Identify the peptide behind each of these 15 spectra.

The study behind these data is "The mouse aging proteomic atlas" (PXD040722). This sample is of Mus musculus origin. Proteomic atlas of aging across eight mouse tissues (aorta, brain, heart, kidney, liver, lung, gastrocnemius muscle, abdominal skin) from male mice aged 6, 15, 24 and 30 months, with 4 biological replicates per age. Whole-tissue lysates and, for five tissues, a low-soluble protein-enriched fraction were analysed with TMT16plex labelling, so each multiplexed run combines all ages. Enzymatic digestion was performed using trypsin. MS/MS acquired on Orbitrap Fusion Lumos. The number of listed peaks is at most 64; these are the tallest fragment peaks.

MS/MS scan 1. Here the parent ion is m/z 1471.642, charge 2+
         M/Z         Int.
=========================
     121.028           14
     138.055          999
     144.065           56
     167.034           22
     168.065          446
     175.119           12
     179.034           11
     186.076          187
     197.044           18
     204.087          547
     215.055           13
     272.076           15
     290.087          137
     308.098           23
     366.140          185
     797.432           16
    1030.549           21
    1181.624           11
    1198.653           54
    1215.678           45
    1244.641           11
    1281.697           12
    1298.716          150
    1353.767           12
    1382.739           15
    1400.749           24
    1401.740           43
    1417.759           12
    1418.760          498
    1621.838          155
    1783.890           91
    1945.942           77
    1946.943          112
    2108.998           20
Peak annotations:
ox HexNAc fragment 138.055
ox HexNAc fragment 144.065
ox HexNAc-2H2O 168.065
y1+ 175.119
ox HexNAc-H2O 186.076
ox HexNAc 204.087
ox NeuGc-H2O 290.087
ox NeuGc 308.098
ox HexHexNAc 366.140
y7+ 797.432
Y0+ 1215.678
Y1+ 1418.760
Y2+ 1621.838
Y3+ 1783.890
Y4+ 1945.942
Y4+ isotope 1946.943
First choice: (tmtpro)-N(HexNAc3Hex5NeuGc1)GSLFAFR
ID confidence: 90%
Other contenders: none close
Calculated monoisotopic mass: 2941.2658 Da
Intensity explained: 88%
Cleavages seen: 2 of 7
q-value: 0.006

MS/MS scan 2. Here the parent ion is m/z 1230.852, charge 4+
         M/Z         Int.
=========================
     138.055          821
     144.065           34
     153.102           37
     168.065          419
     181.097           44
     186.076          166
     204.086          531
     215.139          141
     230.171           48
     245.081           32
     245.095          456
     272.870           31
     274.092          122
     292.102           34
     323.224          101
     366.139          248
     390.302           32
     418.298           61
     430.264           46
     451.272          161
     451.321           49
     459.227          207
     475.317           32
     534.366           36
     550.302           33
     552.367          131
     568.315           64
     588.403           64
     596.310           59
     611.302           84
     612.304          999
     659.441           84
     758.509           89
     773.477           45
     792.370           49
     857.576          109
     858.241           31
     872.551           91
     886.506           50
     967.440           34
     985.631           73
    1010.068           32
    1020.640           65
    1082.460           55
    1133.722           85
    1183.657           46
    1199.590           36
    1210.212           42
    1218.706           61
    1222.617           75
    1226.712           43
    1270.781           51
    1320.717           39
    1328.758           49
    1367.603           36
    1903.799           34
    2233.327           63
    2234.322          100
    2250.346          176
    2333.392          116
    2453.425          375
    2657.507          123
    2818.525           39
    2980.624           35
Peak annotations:
ox HexNAc fragment 138.055
ox HexNAc fragment 144.065
ox HexNAc-2H2O 168.065
ox HexNAc-H2O 186.076
ox HexNAc 204.086
internal IT 215.139
ox HexHexNAc 366.139
a1+ 390.302
b1+ 418.298
y1+ 451.321
y2+ 552.367
b3+ 659.441
b4+ 758.509
b5+ 857.576
b6+ 1020.640
b7+ 1133.722
b8+ 1270.781
Y2++ 1328.758
Y0+ 2250.346
Y1+ 2453.425
Y4+ 2980.624
First choice: (tmtpro)-LLQVVYLHSNNITK(tmtpro), glycosylated (about 2670 Da of glycan, composition uncertain)
ID confidence: 90%
Other contenders: none close

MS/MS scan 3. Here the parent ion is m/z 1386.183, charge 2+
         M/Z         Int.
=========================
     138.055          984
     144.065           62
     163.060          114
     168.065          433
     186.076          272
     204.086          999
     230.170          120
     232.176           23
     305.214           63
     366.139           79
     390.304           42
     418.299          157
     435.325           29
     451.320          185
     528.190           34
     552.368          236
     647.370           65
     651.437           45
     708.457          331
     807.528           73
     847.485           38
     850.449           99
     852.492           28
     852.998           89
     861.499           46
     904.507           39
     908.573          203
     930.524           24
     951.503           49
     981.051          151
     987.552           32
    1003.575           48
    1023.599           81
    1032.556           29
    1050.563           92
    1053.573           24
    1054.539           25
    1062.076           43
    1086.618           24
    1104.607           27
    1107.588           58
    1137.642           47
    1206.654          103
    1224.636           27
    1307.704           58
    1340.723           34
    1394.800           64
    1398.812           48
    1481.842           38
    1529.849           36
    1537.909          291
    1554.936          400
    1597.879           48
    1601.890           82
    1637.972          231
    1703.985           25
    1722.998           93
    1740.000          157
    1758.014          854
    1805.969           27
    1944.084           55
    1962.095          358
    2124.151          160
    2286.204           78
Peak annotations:
ox HexNAc fragment 138.055
ox HexNAc fragment 144.065
ox HexNAc-2H2O 168.065
ox HexNAc-H2O 186.076
ox HexNAc 204.086
whole tag 305.214
ox HexHexNAc 366.139
a1+ 390.304
b1+ 418.299
y1+ 451.320
ox Hex2HexNAc 528.190
y2+ 552.368
b3+ 647.370
y3+ 651.437
y4+ 708.457
y5+ 807.528
b5+ 847.485
b6+ 904.507
y6+ 908.573
Y2++ 981.051
b7+ 1003.575
y7+ 1023.599
Y3++ 1062.076
b8-H2O+ 1086.618
y8+ 1137.642
Y0+ 1554.936
Y1+ 1758.014
First choice: (tmtpro)-LN(HexNAc2Hex5)DTVGVTK(tmtpro)
ID confidence: 90%
Other contenders: none close
Calculated monoisotopic mass: 2770.3503 Da
Intensity explained: 67%
Cleavages seen: 8 of 8
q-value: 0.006

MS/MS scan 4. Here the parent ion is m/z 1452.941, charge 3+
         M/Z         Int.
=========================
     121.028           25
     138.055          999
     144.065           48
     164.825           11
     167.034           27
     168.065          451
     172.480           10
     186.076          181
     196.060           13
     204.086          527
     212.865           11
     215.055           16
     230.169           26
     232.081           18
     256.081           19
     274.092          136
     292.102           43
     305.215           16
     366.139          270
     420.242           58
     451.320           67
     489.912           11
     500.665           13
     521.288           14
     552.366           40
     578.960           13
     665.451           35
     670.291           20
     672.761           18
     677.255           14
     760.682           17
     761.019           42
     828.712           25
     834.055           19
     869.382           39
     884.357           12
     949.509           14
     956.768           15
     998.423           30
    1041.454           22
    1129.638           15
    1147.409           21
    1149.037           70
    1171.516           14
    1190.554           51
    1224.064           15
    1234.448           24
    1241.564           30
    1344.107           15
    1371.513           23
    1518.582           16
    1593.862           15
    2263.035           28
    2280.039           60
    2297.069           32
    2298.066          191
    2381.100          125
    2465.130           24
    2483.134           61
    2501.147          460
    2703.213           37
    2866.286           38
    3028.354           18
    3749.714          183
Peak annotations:
ox HexNAc fragment 138.055
ox HexNAc fragment 144.065
ox HexNAc-2H2O 168.065
ox HexNAc-H2O 186.076
ox HexNAc 204.086
ox NeuAc-H2O 274.092
ox NeuAc 292.102
whole tag 305.215
ox HexHexNAc 366.139
b1+ 420.242
y1+ 451.320
b2+ 521.288
y2+ 552.366
y3+ 665.451
b3+ 670.291
b9-H2O++ 677.255
Y1+++ 834.055
b5+ 869.382
b6+ 998.423
b7+ 1147.409
Y0++ 1149.037
b8+ 1234.448
b9+ 1371.513
b10+ 1518.582
Y0+ 2297.069
Y2+ 2703.213
First choice: (tmtpro)-DTC(mmts)AQEC(mmts)SHFNLTK(tmtpro) plus an N-glycan near 2060 Da; its composition is open
ID confidence: 90%
Other contenders: none close

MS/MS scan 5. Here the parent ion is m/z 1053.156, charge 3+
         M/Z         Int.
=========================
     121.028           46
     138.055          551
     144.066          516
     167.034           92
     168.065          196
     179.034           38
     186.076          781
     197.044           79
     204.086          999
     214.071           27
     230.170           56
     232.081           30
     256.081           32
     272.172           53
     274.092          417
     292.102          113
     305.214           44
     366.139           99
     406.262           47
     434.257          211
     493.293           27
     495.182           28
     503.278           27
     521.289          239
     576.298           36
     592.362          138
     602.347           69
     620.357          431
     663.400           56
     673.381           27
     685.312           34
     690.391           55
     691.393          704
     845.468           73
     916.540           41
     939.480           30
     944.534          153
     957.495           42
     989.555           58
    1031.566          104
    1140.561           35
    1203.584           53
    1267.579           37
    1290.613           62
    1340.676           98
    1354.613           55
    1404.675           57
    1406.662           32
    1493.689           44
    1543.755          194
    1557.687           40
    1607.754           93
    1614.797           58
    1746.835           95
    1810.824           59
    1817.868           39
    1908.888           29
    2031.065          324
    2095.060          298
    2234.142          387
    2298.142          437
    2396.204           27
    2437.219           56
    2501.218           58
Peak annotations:
ox HexNAc fragment 138.055
ox HexNAc fragment 144.066
ox HexNAc-2H2O 168.065
ox HexNAc-H2O 186.076
ox HexNAc 204.086
y2+ 272.172
ox NeuAc-H2O 274.092
ox NeuAc 292.102
whole tag 305.214
ox HexHexNAc 366.139
a1+ 406.262
b1+ 434.257
a2+ 493.293
b2-H2O+ 503.278
b2+ 521.289
a3+ 592.362
b3-H2O+ 602.347
b3+ 620.357
a4+ 663.400
b4-H2O+ 673.381
b4+ 691.393
b6+ 845.468
a7+ 916.540
b7+ 944.534
b8+ 1031.566
y14-CH4SO+ 1340.676
y14+ 1404.675
Y0+ 2095.060
Y1+ 2298.142
First choice: (tmtpro)-ESVAPGVSPTSASM(ox)TTPR with O-linked sugar of composition HexNAc3Hex1NeuAc1 (+1062.386 Da); the site is not settled
ID confidence: 90%
Other contenders: none close

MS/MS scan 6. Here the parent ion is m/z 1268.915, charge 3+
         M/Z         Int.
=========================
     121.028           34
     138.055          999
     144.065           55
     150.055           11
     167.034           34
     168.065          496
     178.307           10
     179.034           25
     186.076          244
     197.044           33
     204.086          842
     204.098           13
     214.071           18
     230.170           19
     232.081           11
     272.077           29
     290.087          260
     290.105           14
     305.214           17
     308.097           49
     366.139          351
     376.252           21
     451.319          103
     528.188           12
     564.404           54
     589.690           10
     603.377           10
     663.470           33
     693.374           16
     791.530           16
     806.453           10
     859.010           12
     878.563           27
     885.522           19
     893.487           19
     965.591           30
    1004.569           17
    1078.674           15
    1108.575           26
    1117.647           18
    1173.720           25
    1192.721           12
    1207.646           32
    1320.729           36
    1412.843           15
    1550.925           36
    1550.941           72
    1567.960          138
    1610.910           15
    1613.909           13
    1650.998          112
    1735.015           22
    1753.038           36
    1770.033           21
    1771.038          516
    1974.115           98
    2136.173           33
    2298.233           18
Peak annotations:
ox HexNAc fragment 138.055
ox HexNAc fragment 144.065
ox HexNAc-2H2O 168.065
ox HexNAc-H2O 186.076
ox HexNAc 204.086
ox NeuGc-H2O 290.087
whole tag 305.214
ox NeuGc 308.097
ox HexHexNAc 366.139
b1+ 376.252
y1+ 451.319
ox Hex2HexNAc 528.188
y2+ 564.404
b3+ 603.377
y3+ 663.470
y4+ 791.530
y5+ 878.563
y6+ 965.591
b7+ 1004.569
y7+ 1078.674
b8+ 1117.647
y8+ 1192.721
Y0+ 1567.960
Y1+ 1771.038
Y2+ 1974.115
Y3+ 2136.173
Y4+ 2298.233
First choice: (tmtpro)-AN(HexNAc4Hex5NeuGc2)LSSQVLK(tmtpro)
ID confidence: 90%
Other contenders: none close
Calculated monoisotopic mass: 3803.7213 Da
Intensity explained: 85%
Cleavages seen: 8 of 8
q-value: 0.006

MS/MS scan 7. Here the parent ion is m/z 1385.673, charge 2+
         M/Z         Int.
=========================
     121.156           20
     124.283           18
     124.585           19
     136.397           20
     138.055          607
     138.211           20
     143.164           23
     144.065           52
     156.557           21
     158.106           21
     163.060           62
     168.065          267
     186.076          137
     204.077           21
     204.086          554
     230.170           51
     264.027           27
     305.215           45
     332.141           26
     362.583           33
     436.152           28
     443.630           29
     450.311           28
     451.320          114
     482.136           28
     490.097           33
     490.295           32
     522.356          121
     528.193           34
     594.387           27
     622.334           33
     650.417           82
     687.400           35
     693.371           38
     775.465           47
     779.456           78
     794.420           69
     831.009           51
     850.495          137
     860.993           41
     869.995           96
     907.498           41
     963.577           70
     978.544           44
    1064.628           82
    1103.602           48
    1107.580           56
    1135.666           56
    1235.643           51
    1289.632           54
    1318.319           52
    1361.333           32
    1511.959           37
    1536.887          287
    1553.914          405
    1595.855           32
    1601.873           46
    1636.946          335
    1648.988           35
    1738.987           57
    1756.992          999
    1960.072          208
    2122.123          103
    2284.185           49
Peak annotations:
ox HexNAc fragment 138.055
ox HexNAc fragment 144.065
ox HexNAc-2H2O 168.065
ox HexNAc-H2O 186.076
ox HexNAc 204.086
whole tag 305.215
y1+ 451.320
b2+ 490.295
y2+ 522.356
ox Hex2HexNAc 528.193
y3+ 650.417
b4-NH3+ 687.400
b5+ 775.465
y4+ 779.456
y5+ 850.495
y6+ 963.577
y7+ 1064.628
b8+ 1103.602
y8+ 1135.666
Y0+ 1553.914
Y1+ 1756.992
Y2+ 1960.072
Y3+ 2122.123
Y4+ 2284.185
First choice: (tmtpro)-N(HexNAc2Hex5)ATLAEQAK(tmtpro)
ID confidence: 90%
Other contenders: none close
Calculated monoisotopic mass: 2769.3299 Da
Intensity explained: 68%
Cleavages seen: 8 of 8
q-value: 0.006

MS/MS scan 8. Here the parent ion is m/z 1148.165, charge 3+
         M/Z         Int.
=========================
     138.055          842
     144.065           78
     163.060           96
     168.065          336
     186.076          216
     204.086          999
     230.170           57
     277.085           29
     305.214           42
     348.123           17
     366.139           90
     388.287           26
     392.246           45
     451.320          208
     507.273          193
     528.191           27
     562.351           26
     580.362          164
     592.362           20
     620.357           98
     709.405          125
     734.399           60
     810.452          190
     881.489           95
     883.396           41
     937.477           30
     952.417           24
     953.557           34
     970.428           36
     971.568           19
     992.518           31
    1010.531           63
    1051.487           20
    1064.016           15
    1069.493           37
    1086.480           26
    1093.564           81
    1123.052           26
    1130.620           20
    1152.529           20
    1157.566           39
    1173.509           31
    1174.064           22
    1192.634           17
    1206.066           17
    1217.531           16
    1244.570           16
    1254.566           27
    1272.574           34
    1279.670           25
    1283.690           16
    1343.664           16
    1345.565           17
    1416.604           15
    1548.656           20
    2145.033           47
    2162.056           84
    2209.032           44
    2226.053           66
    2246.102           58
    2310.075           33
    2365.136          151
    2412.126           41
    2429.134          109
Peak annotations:
ox HexNAc fragment 138.055
ox HexNAc fragment 144.065
ox HexNAc-2H2O 168.065
ox HexNAc-H2O 186.076
ox HexNAc 204.086
internal M[+15.9949]E 277.085
whole tag 305.214
internal M[+15.9949]EA 348.123
ox HexHexNAc 366.139
b1+ 392.246
y1+ 451.320
b2+ 507.273
ox Hex2HexNAc 528.191
y2-H2O+ 562.351
y2+ 580.362
a3+ 592.362
b3+ 620.357
y3+ 709.405
b4+ 734.399
y4+ 810.452
y5+ 881.489
b5+ 883.396
b6-H2O+ 952.417
b6+ 970.428
y6-H2O+ 992.518
y6+ 1010.531
b7-H2O+ 1051.487
b7+ 1069.493
y7-CH4SO+ 1093.564
b8-CH4SO+ 1152.529
y7+ 1157.566
y8-CH4SO+ 1192.634
y9-CH4SO+ 1279.670
y9+ 1343.664
b9+ 1345.565
b10+ 1416.604
Y0+ 2226.053
Y1+ 2429.134
First choice: [+304.2071]-SDIN[+1216.4229]C[+45.9877]SVM[+15.9949]EATEEK[+304.2071]
ID confidence: 90%
Other contenders: none close

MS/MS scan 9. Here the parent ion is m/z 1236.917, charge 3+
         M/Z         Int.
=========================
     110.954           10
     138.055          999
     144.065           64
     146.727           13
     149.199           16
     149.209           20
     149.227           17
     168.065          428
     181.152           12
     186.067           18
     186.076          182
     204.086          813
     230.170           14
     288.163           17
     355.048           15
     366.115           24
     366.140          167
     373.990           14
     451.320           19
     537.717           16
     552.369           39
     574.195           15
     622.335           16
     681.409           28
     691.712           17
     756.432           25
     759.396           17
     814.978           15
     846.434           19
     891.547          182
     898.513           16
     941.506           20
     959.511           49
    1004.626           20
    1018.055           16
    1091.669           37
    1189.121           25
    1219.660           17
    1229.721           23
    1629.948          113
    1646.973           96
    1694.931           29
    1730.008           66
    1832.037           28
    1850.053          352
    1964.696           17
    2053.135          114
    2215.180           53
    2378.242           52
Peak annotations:
ox HexNAc fragment 138.055
ox HexNAc fragment 144.065
ox HexNAc-2H2O 168.065
ox HexNAc-H2O 186.076
ox HexNAc 204.086
ox HexHexNAc 366.140
y1+ 451.320
y2+ 552.369
y3+ 681.409
b4+ 756.432
y5+ 891.547
y6+ 1004.626
y7+ 1091.669
Y4++ 1189.121
Y0+ 1646.973
Y1+ 1850.053
Y2+ 2053.135
Y3+ 2215.180
First choice: (tmtpro)-NHSIPLETK(tmtpro) carrying about 2061 Da of N-glycan of unsettled composition, taking the precursor as the M+1 isotope peak
ID confidence: 90%
Other contenders: none close

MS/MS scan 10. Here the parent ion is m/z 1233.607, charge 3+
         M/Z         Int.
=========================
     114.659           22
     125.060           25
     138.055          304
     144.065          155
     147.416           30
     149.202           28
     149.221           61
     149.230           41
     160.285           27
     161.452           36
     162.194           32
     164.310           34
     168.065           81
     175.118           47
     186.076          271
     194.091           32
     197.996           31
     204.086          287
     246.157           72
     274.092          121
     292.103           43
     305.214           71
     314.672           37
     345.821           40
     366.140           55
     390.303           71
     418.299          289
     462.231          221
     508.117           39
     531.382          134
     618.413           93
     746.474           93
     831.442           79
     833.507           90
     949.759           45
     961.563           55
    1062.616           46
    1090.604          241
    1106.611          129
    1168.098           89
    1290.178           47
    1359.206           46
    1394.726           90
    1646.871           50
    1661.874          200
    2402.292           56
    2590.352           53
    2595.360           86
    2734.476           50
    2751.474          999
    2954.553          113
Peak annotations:
ox HexNAc fragment 138.055
ox HexNAc fragment 144.065
ox HexNAc-2H2O 168.065
y1+ 175.118
ox HexNAc-H2O 186.076
ox HexNAc 204.086
y2+ 246.157
ox NeuAc-H2O 274.092
ox NeuAc 292.103
whole tag 305.214
ox HexHexNAc 366.140
a1+ 390.303
b1+ 418.299
y4+ 462.231
b2+ 531.382
b3+ 618.413
b4+ 746.474
y13++ 831.442
b5+ 833.507
b6+ 961.563
a7+ 1062.616
b7+ 1090.604
y7+ 1106.611
y10+ 1394.726
y13+ 1661.874
Y0+ 2751.474
Y1+ 2954.553
First choice: (tmtpro)-ILSQSQEPAVSSNPK(tmtpro)DSEAR plus O-linked sugar of composition HexNAc1Hex1NeuAc2 (+947.323 Da), site not determined
ID confidence: 90%
Other contenders: none close

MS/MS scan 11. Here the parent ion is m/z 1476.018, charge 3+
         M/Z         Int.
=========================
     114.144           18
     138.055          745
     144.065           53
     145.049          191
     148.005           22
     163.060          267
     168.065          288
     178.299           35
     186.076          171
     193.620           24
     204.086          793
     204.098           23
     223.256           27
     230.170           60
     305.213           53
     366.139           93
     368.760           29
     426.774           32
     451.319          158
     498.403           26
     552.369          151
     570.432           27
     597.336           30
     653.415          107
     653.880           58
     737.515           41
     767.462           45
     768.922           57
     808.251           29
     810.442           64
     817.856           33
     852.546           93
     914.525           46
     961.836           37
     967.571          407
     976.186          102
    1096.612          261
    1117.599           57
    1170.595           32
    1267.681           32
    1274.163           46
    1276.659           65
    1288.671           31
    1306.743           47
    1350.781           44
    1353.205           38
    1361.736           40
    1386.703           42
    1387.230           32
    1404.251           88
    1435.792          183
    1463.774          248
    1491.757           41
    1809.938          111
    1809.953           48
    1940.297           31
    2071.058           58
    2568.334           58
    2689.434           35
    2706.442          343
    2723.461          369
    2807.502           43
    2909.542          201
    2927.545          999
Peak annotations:
ox HexNAc fragment 138.055
ox HexNAc fragment 144.065
ox HexNAc-2H2O 168.065
ox HexNAc-H2O 186.076
ox HexNAc 204.086
whole tag 305.213
ox HexHexNAc 366.139
b2++ 426.774
y1+ 451.319
y2+ 552.369
b5++ 597.336
y3+ 653.415
b6++ 653.880
b1+ 737.515
y4+ 767.462
b8++ 768.922
b9-H2O++ 810.442
b2+ 852.546
y5+ 914.525
b3+ 967.571
Y1+++ 976.186
b4+ 1096.612
y8-NH3+ 1170.595
y9+ 1288.671
b6+ 1306.743
b7+ 1435.792
Y1++ 1463.774
b11+ 1809.938
b13+ 2071.058
Y0+ 2723.461
First choice: (tmtpro)-K(tmtpro)DDEPLETTGDFN(HexNAc2Hex8)TTK(tmtpro)
ID confidence: 90%
Other contenders: none close
Calculated monoisotopic mass: 4425.0296 Da
Intensity explained: 61%
Cleavages seen: 13 of 15
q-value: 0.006

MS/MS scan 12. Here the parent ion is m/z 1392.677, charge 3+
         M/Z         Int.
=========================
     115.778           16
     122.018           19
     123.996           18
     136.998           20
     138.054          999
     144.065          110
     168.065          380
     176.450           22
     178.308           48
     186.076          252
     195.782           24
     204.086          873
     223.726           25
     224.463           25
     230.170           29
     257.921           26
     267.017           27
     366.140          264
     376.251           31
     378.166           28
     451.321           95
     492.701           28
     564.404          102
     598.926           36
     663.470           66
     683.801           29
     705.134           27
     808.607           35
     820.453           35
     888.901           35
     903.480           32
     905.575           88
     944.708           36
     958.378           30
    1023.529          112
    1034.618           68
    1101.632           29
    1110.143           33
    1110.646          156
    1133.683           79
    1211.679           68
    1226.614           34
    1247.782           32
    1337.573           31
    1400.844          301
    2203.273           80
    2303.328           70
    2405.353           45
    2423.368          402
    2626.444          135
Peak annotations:
ox HexNAc fragment 138.054
ox HexNAc fragment 144.065
ox HexNAc-2H2O 168.065
ox HexNAc-H2O 186.076
ox HexNAc 204.086
ox HexHexNAc 366.140
b1+ 376.251
y1+ 451.321
y2+ 564.404
y3+ 663.470
b5+ 820.453
y6+ 905.575
y7+ 1034.618
Y0++ 1110.646
y8+ 1133.683
y11+ 1400.844
Y1+ 2423.368
Y2+ 2626.444
First choice: (tmtpro)-ANTTQPGIVEGGQVLK(tmtpro) with an N-glycan of about 1956 Da, composition not settled
ID confidence: 90%
Other contenders: none close

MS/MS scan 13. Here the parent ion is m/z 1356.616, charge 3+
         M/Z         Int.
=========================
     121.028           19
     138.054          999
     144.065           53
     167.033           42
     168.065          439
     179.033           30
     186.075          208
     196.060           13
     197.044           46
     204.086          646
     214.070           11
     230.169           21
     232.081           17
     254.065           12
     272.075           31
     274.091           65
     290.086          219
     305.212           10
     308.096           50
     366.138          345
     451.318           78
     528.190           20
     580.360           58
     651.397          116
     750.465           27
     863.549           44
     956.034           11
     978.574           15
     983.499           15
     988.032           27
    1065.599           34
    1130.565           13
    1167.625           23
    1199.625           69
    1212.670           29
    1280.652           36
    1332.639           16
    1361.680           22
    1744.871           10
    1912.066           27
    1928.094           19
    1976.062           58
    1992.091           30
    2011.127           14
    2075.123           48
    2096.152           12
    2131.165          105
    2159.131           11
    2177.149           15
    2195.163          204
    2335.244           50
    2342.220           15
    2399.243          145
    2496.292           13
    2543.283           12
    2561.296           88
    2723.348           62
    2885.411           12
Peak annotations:
ox HexNAc fragment 138.054
ox HexNAc fragment 144.065
ox HexNAc-2H2O 168.065
ox HexNAc-H2O 186.075
ox HexNAc 204.086
ox NeuGc-H2O 290.086
whole tag 305.212
ox NeuGc 308.096
ox HexHexNAc 366.138
y1+ 451.318
ox Hex2HexNAc 528.190
y2+ 580.360
y3+ 651.397
y4+ 750.465
y5+ 863.549
y6+ 978.574
y7+ 1065.599
Y2++ 1199.625
y8+ 1212.670
Y3++ 1280.652
Y4++ 1361.680
Y0+ 1992.091
Y1+ 2195.163
First choice: (tmtpro)-N(HexNAc4Hex4NeuGc2)M(ox)TLFSDLVAEK(tmtpro) via the M+1 peak
ID confidence: 90%
Other contenders: none close
Calculated monoisotopic mass: 4065.7989 Da
Intensity explained: 77%
Cleavages seen: 8 of 11
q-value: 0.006

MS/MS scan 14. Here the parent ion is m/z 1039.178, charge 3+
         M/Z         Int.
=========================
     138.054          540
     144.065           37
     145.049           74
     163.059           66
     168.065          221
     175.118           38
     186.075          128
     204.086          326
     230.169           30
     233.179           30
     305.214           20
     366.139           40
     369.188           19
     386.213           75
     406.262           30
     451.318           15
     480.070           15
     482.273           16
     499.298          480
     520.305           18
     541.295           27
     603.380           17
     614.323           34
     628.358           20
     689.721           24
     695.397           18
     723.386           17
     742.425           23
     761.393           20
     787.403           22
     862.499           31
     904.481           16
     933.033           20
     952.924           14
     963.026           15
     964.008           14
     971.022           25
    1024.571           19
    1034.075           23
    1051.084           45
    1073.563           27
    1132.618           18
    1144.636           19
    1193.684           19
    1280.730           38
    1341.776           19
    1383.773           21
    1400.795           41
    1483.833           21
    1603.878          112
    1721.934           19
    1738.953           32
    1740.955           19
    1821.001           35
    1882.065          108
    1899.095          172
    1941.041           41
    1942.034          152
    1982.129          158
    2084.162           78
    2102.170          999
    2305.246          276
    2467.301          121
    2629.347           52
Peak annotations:
ox HexNAc fragment 138.054
ox HexNAc fragment 144.065
ox HexNAc-2H2O 168.065
y1+ 175.118
ox HexNAc-H2O 186.075
ox HexNAc 204.086
whole tag 305.214
ox HexHexNAc 366.139
y3-NH3+ 369.188
y3+ 386.213
b1+ 406.262
y4-NH3+ 482.273
y4+ 499.298
b2+ 520.305
y5+ 614.323
y6+ 761.393
y7+ 1193.684
y8+ 1280.730
b7-NH3+ 1383.773
b7+ 1400.795
Y0+ 1899.095
Y1+ 2102.170
Y2+ 2305.246
Y3+ 2467.301
Y4+ 2629.347
First choice: (tmtpro)-TN(HexNAc2Hex5)VSK(tmtpro)FDLPNR
ID confidence: 90%
Other contenders: none close
Calculated monoisotopic mass: 3114.5100 Da
Intensity explained: 72%
Cleavages seen: 9 of 10
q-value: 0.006

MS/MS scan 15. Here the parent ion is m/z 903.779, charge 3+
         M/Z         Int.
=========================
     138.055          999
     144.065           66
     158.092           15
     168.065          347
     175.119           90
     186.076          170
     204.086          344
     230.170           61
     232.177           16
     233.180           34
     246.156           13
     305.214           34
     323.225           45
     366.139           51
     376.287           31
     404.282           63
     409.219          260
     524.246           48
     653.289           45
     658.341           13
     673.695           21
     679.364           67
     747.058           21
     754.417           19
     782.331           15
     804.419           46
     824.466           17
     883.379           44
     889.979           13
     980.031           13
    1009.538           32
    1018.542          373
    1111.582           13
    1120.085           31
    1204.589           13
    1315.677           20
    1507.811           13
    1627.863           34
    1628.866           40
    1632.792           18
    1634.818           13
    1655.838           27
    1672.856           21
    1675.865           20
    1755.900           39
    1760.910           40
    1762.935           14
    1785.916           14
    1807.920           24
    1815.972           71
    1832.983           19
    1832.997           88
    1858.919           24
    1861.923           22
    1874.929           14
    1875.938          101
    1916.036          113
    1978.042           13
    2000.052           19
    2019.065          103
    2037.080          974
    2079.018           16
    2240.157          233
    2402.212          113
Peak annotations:
ox HexNAc fragment 138.055
ox HexNAc fragment 144.065
y1-NH3+ 158.092
ox HexNAc-2H2O 168.065
y1+ 175.119
ox HexNAc-H2O 186.076
ox HexNAc 204.086
y2+ 246.156
whole tag 305.214
ox HexHexNAc 366.139
a1+ 376.287
b1+ 404.282
y3+ 409.219
y4+ 524.246
y5+ 653.289
y8++ 658.341
Y1+++ 679.364
Y2+++ 747.058
y6+ 782.331
y7+ 883.379
Y1++ 1018.542
Y2++ 1120.085
y8+ 1315.677
Y0+ 1832.997
First choice: (tmtpro)-VNK(tmtpro)TEEDYAR carrying about 876 Da of N-glycan of unsettled composition
ID confidence: 90%
Other contenders: none close